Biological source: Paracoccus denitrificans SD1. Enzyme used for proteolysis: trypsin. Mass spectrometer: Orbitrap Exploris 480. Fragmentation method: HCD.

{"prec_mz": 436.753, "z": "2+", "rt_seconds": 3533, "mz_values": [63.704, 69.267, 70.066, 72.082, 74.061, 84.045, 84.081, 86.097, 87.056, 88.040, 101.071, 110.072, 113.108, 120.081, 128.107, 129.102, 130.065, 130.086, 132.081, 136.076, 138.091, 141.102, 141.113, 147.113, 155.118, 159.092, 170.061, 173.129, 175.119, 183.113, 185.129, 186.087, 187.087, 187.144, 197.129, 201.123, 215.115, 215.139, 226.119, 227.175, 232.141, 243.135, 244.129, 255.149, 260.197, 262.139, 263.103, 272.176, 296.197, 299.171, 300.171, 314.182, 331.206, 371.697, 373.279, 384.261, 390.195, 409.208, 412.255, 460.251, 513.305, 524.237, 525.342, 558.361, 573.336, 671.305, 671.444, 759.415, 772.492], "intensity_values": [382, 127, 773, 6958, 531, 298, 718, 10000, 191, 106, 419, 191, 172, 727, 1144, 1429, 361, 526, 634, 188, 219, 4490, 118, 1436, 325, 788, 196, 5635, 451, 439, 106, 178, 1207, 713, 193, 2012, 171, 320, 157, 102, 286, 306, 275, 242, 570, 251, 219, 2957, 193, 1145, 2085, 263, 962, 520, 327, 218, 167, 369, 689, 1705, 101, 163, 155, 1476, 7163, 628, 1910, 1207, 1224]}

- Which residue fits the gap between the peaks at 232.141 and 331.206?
  Observed 99.065, residue mass 99.068, matched to valine (V).

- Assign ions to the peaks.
  72.082  Imm-V
84.045  Imm-E-H2O
86.097  Imm-L/I
159.092  Imm-W
175.119  y(1)
215.115  y(2)-NH3
215.139  int LE-CO
232.141  y(2)
243.135  int LE
272.176  a(2)
300.171  b(2)
314.182  y(3)-NH3
331.206  y(3)
371.697  y(6)-NH3++
460.251  y(4)
573.336  y(5)
759.415  y(6)

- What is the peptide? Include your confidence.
  1. LWLEVGR 0.99
Looks chimeric with: VTLGQLIK (2+, m/z 436.28): y(1) 147.113, b(2) 201.123, y(2) 260.197, y(3) 373.279, y(5) 558.361, y(6) 671.444, y(7) 772.492